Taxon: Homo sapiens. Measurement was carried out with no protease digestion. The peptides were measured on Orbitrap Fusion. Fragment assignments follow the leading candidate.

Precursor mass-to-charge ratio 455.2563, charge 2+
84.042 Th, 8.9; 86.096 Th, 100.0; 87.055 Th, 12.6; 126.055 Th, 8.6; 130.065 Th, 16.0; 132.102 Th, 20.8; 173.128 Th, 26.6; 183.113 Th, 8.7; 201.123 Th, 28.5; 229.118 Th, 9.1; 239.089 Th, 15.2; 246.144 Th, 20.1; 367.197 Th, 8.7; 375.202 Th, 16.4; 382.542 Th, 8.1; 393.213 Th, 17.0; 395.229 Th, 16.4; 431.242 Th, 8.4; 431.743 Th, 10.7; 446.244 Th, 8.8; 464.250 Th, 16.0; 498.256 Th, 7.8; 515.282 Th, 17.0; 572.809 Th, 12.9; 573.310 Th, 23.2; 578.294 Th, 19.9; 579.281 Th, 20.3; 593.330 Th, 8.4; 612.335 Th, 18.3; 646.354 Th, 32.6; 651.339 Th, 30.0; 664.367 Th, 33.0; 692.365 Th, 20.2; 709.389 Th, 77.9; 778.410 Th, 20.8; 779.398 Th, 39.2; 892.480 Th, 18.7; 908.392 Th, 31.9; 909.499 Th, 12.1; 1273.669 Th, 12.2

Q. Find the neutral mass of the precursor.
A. M = (m/z − 1.00728) × 2 = 908.498 Da.

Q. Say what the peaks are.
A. {"86.096": "imm. L/I", "709.389": "y7", "779.398": "y8-NH3", "664.367": "b7", "646.354": "b7-H2O", "201.123": "b2", "173.128": "a2", "132.102": "y1", "778.410": "b8", "692.365": "y7-NH3", "246.144": "y2", "578.294": "int. PPPTAN", "612.335": "y6", "515.282": "y5", "393.213": "int. PPPT", "395.229": "b4", "464.250": "int. PPPTA", "87.055": "imm. N", "909.499": "prec", "229.118": "y2-NH3", "367.197": "int. PPTA", "183.113": "b2-H2O", "593.330": "b6", "498.256": "y5-NH3"}

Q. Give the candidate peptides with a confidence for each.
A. ISPPPTANL
Match probability: 0.99

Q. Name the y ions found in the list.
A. y1, y2, y5, y6 and y7.

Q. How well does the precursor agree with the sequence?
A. m/z (calc) = 455.2556; error = +1.4 ppm.

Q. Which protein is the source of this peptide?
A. Focal adhesion kinase 1 (PTK2, Q05397), residues 909 to 917.

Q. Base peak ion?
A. That's imm. L/I at m/z 86.096, in other words the immonium ion of leucine or isoleucine.